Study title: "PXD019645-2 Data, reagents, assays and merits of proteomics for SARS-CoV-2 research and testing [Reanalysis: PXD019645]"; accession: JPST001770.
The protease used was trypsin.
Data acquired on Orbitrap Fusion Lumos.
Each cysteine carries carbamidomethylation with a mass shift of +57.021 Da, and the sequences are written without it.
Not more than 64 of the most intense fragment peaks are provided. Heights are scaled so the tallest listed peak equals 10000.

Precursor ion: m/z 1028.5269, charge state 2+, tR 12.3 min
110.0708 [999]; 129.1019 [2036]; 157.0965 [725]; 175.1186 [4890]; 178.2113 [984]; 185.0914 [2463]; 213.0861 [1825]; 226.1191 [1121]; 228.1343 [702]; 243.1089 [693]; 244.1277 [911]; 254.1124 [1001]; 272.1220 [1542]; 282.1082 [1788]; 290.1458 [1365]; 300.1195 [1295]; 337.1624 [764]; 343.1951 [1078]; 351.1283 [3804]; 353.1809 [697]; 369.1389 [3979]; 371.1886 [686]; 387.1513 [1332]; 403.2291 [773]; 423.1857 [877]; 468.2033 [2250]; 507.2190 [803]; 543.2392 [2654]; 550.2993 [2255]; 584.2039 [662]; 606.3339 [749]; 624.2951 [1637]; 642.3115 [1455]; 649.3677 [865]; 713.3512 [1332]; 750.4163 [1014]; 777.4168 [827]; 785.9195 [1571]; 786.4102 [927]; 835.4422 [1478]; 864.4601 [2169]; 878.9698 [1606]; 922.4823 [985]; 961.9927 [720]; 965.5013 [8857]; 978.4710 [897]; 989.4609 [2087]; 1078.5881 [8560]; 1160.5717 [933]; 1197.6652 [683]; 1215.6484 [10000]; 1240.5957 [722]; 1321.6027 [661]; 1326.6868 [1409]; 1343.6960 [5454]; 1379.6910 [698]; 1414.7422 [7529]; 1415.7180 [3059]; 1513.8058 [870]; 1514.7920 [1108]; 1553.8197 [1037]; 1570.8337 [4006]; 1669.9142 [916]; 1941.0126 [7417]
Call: DPSSVGVAQHLTNTVFIDR - 0.99
Formula: C89H142N26O30
Theoretical neutral mass: 2055.0385 Da
Intensity explained: 83%
Bonds covered: 18 of 18
Measured neutral mass: 2055.039 Da
Order taken from the database: none
Assigned peaks: y1 at 175.12, y2 at 290.15, y3 at 403.23, y4 at 550.30, y5 at 649.37, y6 at 750.42, y7 at 864.46, y8 at 965.50, y9 at 1078.59, y10 at 1215.65, y11 at 1343.70, y12 at 1414.74, y13 at 1513.81, y14 at 1570.83, y14++ at 785.92, y15 at 1669.91, y15++ at 835.44, y16++ at 878.97, y17++ at 922.48, y18 at 1941.01, b2 at 213.09, b3 at 300.12, b4 at 387.15, b6 at 543.24, b7 at 642.31, b8 at 713.35, b10 at 978.47, y11-NH3 at 1326.69, y14-NH3 at 1553.82, y14-NH3++ at 777.42, y18-H2O++ at 961.99, b3-H2O at 282.11, b4-H2O at 369.14, b5-H2O at 468.20, b7-H2O at 624.30, a2 at 185.09, a3 at 272.12, int VG-CO at 129.10, int VG at 157.10, int SVG-H2O at 226.12, int GVA at 228.13, int SVG at 244.13, int AQH at 337.16, int SVGV at 343.20, imm H at 110.07